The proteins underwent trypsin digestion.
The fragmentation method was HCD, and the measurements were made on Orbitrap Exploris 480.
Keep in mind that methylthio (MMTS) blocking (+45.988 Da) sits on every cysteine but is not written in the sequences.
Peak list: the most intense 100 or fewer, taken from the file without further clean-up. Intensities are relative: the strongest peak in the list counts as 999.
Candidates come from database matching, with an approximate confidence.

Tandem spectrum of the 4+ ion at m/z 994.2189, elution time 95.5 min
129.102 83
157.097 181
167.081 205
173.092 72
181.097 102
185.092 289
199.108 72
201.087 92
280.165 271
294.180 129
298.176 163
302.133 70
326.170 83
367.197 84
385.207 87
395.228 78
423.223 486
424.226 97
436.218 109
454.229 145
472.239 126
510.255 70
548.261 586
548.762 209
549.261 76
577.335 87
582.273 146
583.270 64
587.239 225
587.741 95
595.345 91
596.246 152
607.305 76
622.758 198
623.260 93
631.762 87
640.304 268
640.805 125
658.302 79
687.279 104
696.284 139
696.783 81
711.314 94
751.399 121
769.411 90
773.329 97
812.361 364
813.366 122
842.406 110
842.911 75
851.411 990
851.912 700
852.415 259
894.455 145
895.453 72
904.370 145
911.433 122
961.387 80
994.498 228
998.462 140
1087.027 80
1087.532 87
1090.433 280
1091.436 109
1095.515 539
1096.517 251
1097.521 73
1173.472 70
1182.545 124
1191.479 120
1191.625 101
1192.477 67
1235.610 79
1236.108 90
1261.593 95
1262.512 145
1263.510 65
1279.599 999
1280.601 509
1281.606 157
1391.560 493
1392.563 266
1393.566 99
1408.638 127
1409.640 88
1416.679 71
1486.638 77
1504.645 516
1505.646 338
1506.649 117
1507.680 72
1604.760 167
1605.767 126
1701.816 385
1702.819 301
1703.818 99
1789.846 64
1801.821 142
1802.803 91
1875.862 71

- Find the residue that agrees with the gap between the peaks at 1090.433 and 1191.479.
  The interval measures 101.046 and matches threonine (T), residue mass 101.048.

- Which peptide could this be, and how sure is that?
  KDVEADDMGETAELPSLPTVSSPPVEPSPSVTESSSSSK [0.99]

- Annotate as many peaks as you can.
  y13 (1279.60) | y17²⁺ (851.41) | y17²⁺ iso1 (851.91) | y11²⁺ (548.26) | y11 (1095.52) | b14 (1504.65) | y13 iso1 (1280.60) | b13 (1391.56) | int. PPVE (423.22) | y17 (1701.82) | y8 (812.36) | b14 iso1 (1505.65) | y17 iso1 (1702.82) | int. PS (185.09) | b10 (1090.43) | int. LPS-H2O (280.17) | y13²⁺ (640.30) | b13 iso1 (1392.56) | y17²⁺ iso2 (852.42) | y11 iso1 (1096.52) | b11-H2O²⁺ (587.24) | y11²⁺ iso1 (548.76) | int. PS-H2O (167.08) | b12-H2O²⁺ (622.76) | int. PS-CO (157.10) | y16 (1604.76) | int. LPS (298.18) | y13 iso2 (1281.61) | b11²⁺ (596.25) | y6 (582.27) | b8 (904.37) | b12 (1262.51) | b4-H2O (454.23) | b17 (1801.82) | y10 (998.46) | b13²⁺ (696.28) | int. PPV (294.18) | y14 (1408.64) | y16 iso1 (1605.77) | b4 (472.24) | y13²⁺ iso1 (640.81) | y12 (1182.55) | y9 (911.43) | y8 iso1 (813.37) | b11 (1191.48) | b14 iso2 (1506.65) | y17-H2O²⁺ (842.41) | b10 iso1 (1091.44) | b13-H2O²⁺ (687.28) | int. PT-H2O (181.10) | b13 iso2 (1393.57) | y17 iso2 (1703.82) | b7 (773.33) | int. PPVE iso1 (424.23) | b11-H2O²⁺ iso1 (587.74) | y13-H2O (1261.59) | y7 (711.31) | b12-H2O²⁺ iso1 (623.26) | int. EA (201.09) | int. PSLPTV (595.35) | y25²⁺ iso1 (1236.11) | y14 iso1 (1409.64) | int. PTVS (385.21) | b12²⁺ (631.76) | y22²⁺ iso1 (1087.53) | b3-NH3 (326.17) | y1-H2O (129.10) | b13²⁺ iso1 (696.78) | y22²⁺ (1087.03) | b9 (961.39) | b6 (658.30) | y25²⁺ (1235.61) | int. PSLP (395.23) | b14-H2O (1486.64) | y11²⁺ iso2 (549.26) | int. PPVEPS (607.31) | y17-H2O²⁺ iso1 (842.91) | y11 iso2 (1097.52) | int. TA (173.09) | int. PT (199.11) | int. ETA (302.13) | int. PVEPS (510.26) | b11-H2O (1173.47) | b11 iso1 (1192.48) | b12 iso1 (1263.51)